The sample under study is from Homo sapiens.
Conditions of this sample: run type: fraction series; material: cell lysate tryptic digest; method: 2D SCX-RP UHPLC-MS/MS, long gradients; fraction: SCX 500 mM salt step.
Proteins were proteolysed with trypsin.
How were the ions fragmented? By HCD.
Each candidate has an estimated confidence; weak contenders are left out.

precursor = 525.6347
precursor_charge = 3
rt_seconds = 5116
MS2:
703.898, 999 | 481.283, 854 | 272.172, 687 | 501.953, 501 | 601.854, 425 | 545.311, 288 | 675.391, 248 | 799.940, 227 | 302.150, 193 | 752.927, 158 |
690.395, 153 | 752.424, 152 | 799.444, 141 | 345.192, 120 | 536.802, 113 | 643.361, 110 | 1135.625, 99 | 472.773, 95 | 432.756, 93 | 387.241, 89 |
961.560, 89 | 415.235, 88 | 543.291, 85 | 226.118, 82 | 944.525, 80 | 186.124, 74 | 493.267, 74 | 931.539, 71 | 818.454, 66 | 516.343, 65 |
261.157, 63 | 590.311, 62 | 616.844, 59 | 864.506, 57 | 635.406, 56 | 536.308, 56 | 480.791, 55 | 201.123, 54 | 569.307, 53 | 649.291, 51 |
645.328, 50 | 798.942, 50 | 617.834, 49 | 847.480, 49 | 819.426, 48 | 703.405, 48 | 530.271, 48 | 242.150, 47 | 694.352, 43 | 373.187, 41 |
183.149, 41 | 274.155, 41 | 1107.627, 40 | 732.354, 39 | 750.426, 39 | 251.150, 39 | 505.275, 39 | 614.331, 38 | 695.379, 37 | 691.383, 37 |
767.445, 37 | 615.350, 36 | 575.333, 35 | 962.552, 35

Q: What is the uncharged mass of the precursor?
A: Multiplying (m/z − 1.00728) by 3 gives a neutral mass of 1573.882 Da.

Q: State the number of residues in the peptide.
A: The peptide has 14 residues.

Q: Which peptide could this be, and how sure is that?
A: APGFLQPPPLRQ(+0.98)PR
Estimated confidence: near certain

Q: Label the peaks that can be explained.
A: 272.172 y2 | 767.445 y6 | 864.506 y7 | 432.756 y7++ | 961.560 y8 | 481.283 y8++ | 545.311 y9++ | 601.854 y10++ | 675.391 y11++ | 703.898 y12++ | 752.424 y13++ | 501.953 y13+++ | 226.118 b3 | 373.187 b4 | 614.331 b6 | 750.426 y6-NH3 | 847.480 y7-NH3 | 944.525 y8-NH3 | 472.773 y8-NH3++ | 536.802 y9-NH3++ | 695.379 y12-NH3++ | 694.352 b7-NH3 | 643.361 b12-H2O++ | 345.192 a4 | 242.150 internal LQ | 302.150 internal PGF | 415.235 internal PGFL | 543.291 internal PGFLQ | 690.395 internal PPPLRQ(+0.98) | 752.927 y13++ M+1